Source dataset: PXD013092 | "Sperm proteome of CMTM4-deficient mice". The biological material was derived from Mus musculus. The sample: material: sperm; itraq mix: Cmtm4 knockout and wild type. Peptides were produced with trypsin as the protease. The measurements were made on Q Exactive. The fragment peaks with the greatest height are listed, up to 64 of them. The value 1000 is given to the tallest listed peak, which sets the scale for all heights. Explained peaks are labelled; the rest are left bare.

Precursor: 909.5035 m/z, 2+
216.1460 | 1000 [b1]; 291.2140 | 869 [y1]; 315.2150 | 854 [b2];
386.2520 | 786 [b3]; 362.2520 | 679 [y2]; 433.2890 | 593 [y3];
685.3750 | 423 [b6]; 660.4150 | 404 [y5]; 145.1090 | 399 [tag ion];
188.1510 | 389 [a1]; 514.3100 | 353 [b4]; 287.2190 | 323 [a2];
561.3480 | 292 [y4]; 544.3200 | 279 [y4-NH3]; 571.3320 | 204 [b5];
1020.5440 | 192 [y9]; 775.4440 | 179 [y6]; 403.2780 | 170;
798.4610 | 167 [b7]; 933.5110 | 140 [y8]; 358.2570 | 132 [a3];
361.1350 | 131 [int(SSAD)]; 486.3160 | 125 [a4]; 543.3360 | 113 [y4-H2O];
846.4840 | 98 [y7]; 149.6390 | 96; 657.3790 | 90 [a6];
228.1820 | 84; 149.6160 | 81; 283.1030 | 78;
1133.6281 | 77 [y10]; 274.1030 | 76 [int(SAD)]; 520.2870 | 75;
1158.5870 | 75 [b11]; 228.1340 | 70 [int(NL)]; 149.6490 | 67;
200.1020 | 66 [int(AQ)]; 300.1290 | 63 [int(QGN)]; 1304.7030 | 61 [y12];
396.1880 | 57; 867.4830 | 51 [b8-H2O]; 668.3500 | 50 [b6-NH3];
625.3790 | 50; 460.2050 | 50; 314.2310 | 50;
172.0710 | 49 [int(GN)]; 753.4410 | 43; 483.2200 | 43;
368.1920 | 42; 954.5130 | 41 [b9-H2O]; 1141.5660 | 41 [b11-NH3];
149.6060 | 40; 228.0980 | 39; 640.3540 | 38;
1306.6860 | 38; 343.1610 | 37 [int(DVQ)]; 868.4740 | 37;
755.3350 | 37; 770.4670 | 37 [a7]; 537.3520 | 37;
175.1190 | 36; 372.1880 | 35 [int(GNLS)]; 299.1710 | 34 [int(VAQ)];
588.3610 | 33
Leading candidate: [+144.1021]-AVAQGNLSSADVQAAK[+144.1021] (0.99)
Theoretical neutral mass: 1816.9887 Da; Precursor error: +2.1 ppm; Bond coverage: 15 of 15; Neutral mass: 1816.992 Da